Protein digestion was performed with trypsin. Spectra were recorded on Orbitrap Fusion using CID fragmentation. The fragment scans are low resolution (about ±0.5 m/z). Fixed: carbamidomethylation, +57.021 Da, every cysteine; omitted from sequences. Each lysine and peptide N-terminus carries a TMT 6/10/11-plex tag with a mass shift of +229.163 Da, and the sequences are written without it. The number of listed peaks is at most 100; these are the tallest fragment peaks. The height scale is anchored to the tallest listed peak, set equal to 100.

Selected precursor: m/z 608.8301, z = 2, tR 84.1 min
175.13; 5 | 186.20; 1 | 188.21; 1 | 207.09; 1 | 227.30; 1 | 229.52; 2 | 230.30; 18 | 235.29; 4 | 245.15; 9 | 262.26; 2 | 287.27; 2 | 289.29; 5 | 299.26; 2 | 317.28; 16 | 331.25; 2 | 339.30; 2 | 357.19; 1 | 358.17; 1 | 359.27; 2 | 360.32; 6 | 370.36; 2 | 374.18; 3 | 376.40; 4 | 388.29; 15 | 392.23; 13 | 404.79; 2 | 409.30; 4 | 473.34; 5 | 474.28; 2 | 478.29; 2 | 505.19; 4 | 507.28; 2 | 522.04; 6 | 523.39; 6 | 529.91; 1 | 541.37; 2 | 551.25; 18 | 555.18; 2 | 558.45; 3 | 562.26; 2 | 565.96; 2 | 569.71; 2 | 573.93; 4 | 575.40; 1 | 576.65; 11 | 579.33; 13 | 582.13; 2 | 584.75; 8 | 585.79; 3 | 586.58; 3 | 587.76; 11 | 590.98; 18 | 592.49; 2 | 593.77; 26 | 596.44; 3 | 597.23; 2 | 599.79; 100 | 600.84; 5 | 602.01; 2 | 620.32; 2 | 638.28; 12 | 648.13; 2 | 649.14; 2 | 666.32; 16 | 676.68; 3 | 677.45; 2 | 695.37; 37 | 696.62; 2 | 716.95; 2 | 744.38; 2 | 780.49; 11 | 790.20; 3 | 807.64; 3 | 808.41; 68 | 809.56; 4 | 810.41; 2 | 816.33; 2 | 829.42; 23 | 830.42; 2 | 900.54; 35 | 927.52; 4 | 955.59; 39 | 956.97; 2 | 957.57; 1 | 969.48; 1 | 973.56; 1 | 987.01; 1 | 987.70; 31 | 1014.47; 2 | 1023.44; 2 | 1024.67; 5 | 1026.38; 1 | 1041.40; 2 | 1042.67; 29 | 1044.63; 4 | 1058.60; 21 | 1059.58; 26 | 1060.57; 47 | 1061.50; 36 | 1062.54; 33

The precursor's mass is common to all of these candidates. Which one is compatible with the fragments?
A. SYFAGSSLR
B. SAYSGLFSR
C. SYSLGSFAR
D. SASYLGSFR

Answer: B
A count of matched b and y ions gives 4 for A, 16 for B, 4 for C and 10 for D.

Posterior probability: 0.99
Fragment assignments: 175.13 y1, 245.15 y2-NH3, 262.26 y2, 289.29 a1, 317.28 b1, 360.32 a2, 388.29 b2, 392.23 y3-NH3, 409.30 y3, 505.19 y4-NH3, 523.39 a3, 551.25 b3, 562.26 y5-NH3, 579.33 y5, 599.79 p-H2O²⁺, 638.28 b4, 666.32 y6, 695.37 b5, 780.49 a6, 808.41 b6, 809.56 b6 iso1, 829.42 y7, 830.42 y7 iso1, 900.54 y8, 927.52 a7, 955.59 b7, 1024.67 b8-H2O, 1042.67 b8